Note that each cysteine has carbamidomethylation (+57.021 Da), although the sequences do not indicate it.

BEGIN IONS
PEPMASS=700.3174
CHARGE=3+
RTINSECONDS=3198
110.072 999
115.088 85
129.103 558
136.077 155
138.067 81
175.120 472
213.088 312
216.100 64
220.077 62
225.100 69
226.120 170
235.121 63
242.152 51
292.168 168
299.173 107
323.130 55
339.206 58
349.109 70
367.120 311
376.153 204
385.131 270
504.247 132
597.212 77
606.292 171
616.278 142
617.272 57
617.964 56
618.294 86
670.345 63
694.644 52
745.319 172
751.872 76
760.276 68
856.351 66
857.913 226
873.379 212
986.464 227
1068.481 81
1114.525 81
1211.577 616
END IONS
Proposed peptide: CSHPDYKPQLQEYYDR
Confidence: 99%
Mods: only the fixed ones
Elemental formula: C92H131N25O30S
Precursor mass error: +4.3 ppm
Explained intensity: 84%
Bond coverage: 11 of 15
From protein: Acetyl-CoA hydrolase (ACH1, P83773)
Species: Candida albicans
Order taken from the database: C1-S2, P4-D5, Y13-D15
Assignments: 175.120 [y1]; 616.278 [y4]; 745.319 [y5]; 873.379 [y6]; 986.464 [y7]; 1114.525 [y8]; 1211.577 [y9]; 606.292 [y9²⁺]; 670.345 [y10²⁺]; 751.872 [y11²⁺]; 857.913 [y13²⁺]; 617.964 [y14³⁺]; 385.131 [b3]; 597.212 [b5]; 760.276 [b6]; 856.351 [y6-NH3]; 367.120 [b3-H2O]; 220.077 [a2]; 694.644 [precursor-NH3³⁺]; 213.088 [internal PD]; 225.100 [internal SH]; 226.120 [internal PQ]; 235.121 [internal HP]; 242.152 [internal QL]; 292.168 [internal YK]; 339.206 [internal PQL]; 376.153 [internal PDY]; 504.247 [internal PDYK]; 110.072 [immonium H]; 136.077 [immonium Y]; 618.294 [y14³⁺ 13C]

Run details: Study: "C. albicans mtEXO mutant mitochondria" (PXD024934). Sample species: Candida albicans. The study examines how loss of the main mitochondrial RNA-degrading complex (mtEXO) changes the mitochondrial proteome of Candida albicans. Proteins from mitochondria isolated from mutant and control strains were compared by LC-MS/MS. Recorded for this sample: material: isolated mitochondria; extract: FASP trypsin digest. The protease here was trypsin. For these measurements the instrument was LTQ Orbitrap Elite and fragmentation was done by HCD.